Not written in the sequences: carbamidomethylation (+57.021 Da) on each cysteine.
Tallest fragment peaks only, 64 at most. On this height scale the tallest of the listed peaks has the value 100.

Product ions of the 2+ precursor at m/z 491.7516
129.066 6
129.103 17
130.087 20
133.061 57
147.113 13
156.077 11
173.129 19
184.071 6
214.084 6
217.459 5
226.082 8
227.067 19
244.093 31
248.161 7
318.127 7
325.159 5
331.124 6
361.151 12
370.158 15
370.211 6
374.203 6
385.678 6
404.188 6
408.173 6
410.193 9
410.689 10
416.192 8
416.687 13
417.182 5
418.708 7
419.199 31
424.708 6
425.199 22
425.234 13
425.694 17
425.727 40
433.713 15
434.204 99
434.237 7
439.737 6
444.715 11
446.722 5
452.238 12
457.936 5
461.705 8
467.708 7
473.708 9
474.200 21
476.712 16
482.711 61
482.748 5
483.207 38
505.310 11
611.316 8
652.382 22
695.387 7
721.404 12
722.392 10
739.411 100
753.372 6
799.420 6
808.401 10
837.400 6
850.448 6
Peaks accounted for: y1 at 147.113, y2 at 248.161, y4 at 505.310, y5 at 652.382, y6 at 739.411, y6^2+ at 370.211, y7^2+ at 434.237, b2 at 244.093, b3 at 331.124, y1-H2O at 129.103, y1-NH3 at 130.087, y6-H2O at 721.404, y7-NH3 at 850.448, y7-H2O^2+ at 425.234, y7-NH3^2+ at 425.727, b2-H2O at 226.082, b2-NH3 at 227.067, p-H2O^2+ at 482.748
Best match: DQSFRTTK
Confidence: 99%
Other contenders: none in contention
Monoisotopic mass: 981.4880 Da | Intensity explained: 34% | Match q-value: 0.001 | Protein match: Uncharacterized protein LOC113495989 isoform X1 (LOC113495989, A0A7E5VRB3) | Location: 200-207 | Organism: Trichoplusia ni | Order not fixed by the main ion series: R5-T6

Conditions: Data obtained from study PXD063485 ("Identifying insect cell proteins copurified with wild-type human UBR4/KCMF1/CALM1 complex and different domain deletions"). The sample originates from Trichoplusia ni. Experimental condition: strain: High Five cells; material: purified recombinant human UBR4/KCMF1/CALM1 complex with copurified insect proteins; extract: HisTrap affinity and size-exclusion purification. Proteolytic enzyme: Asp-N. These are HCD spectra acquired on Orbitrap Exploris 480.